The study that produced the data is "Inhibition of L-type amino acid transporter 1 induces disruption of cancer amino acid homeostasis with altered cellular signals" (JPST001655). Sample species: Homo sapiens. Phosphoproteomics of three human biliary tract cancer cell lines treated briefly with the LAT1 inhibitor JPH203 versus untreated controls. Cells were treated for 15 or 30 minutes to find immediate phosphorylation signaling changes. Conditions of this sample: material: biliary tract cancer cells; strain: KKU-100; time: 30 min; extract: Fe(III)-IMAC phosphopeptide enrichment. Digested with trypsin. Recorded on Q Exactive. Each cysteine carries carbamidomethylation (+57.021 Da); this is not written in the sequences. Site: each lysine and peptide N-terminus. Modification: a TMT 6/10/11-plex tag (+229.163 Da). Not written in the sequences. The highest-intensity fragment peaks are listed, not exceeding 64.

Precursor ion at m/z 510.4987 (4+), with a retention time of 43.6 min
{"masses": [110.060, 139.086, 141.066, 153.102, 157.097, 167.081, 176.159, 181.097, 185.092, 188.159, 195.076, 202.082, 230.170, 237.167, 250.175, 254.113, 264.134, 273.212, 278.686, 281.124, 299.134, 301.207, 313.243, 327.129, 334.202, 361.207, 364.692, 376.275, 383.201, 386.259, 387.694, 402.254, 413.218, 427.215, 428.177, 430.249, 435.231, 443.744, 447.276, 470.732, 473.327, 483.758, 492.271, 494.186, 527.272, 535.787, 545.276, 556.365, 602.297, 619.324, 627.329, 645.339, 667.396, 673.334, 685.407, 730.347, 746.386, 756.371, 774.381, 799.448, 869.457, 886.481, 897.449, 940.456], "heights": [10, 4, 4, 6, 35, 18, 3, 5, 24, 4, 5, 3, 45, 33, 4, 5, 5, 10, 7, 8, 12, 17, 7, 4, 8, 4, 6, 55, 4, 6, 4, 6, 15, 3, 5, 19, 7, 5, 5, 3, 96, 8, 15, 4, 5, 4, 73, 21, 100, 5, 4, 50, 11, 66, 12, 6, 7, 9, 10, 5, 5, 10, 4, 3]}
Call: AEDGATPSPSNET(+79.97)PK [confident]
Modified residues: phosphorylation on T13; Calculated mass: 2037.9662 Da; Explained intensity: 81%; Cleavages seen: 8 of 14; Organism: Homo sapiens; Neutral mass: 2037.966 Da
Peaks accounted for: 376.275 is y1, 473.327 is y2, 237.167 is y2(2+), 301.207 is b1, 430.249 is b2, 545.276 is b3, 602.297 is b4, 673.334 is b5, 774.381 is b6, 556.365 is y3-H3PO4, 278.686 is y3-H3PO4(2+), 685.407 is y4-H3PO4, 799.448 is y5-H3PO4, 886.481 is y6-H3PO4, 443.744 is y6-H3PO4(2+), 492.271 is y7-H3PO4(2+), 535.787 is y8-H3PO4(2+), 756.371 is b6-H2O, 940.456 is b8-H2O, 273.212 is a1, 402.254 is a2, 645.339 is a5, 746.386 is a6, 157.097 is int(PS-CO), 167.081 is int(PS-H2O), 185.092 is int(PS), 202.082 is int(SN), 281.124 is int(PSN-H2O), 299.134 is int(PSN), 428.177 is int(PSNE), 230.170 is intact tag